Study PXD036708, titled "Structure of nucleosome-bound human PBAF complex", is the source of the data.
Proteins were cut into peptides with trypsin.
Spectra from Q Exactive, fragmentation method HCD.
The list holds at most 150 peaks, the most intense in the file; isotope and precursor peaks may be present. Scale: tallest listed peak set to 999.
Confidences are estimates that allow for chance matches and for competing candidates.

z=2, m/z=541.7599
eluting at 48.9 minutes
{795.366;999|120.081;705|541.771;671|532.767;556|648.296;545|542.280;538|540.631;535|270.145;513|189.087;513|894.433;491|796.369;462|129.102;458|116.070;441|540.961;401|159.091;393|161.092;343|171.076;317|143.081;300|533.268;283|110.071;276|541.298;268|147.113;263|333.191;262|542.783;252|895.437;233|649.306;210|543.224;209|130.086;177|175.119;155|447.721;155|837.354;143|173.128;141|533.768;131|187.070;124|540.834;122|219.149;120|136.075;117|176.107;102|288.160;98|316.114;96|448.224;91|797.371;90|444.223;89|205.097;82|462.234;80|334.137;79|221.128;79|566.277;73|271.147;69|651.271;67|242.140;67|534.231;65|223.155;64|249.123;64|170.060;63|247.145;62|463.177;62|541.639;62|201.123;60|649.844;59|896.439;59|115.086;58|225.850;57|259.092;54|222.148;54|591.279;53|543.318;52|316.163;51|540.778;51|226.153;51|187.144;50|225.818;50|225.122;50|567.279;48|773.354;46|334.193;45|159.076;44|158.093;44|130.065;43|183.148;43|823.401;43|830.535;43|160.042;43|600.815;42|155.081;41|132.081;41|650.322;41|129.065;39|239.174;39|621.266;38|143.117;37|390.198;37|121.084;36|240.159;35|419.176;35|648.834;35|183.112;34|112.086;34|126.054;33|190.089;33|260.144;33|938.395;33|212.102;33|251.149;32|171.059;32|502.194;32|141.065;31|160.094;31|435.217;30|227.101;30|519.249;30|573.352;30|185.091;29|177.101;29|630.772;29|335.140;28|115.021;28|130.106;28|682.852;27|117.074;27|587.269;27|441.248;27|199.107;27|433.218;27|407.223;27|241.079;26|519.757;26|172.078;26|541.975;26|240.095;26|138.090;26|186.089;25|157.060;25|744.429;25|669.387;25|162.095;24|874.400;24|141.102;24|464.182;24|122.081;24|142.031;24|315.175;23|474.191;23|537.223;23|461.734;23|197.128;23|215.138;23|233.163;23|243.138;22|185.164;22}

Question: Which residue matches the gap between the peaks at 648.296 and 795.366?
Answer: Here the gap is 147.070, a match for phenylalanine (F) with its residue mass of 147.068.

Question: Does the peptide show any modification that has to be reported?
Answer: No.

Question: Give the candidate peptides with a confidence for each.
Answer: STVFGEEWK
How sure: 99%

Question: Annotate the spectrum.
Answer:
120.081: imm F
121.084: imm F isotope
129.102: y(1)-18
130.086: y(1)-17
130.106: y(1)-18 isotope
147.113: y(1)
159.076: GE-28 internal
159.091: imm W
160.094: imm W isotope
161.092: a(2)
162.095: a(2) isotope
171.076: b(2)-18
172.078: b(2)-18 isotope
173.128: TV-28 internal
177.101: FG-28 internal
183.112: TV-18 internal
187.070: GE internal
189.087: b(2)
190.089: b(2) isotope
201.123: TV internal
205.097: FG internal
219.149: VF-28 internal
241.079: EE-18 internal
247.145: VF internal
259.092: EE internal
270.145: b(3)-18
271.147: b(3)-18 isotope
316.114: GEE internal
316.163: y(2)-17
333.191: y(2)
334.137: FGE internal
334.193: y(2) isotope
335.140: FGE internal isotope
444.223: y(3)-18
447.721: y(7)(2+)
448.224: y(7)(2+) isotope
462.234: y(3)
502.194: GEEW internal
591.279: y(4)
648.296: y(5)
649.306: y(5) isotope
795.366: y(6)
796.369: y(6) isotope
797.371: y(6) 2nd isotope
894.433: y(7)
895.437: y(7) isotope
896.439: y(7) 2nd isotope

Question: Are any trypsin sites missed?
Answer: No site was missed.

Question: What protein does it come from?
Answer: AT-rich interactive domain-containing protein 2 (ARID2, Q68CP9), residues 218 to 226.

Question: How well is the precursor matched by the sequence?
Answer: Using the theoretical m/z of 541.7613, one obtains an error of -2.6 ppm.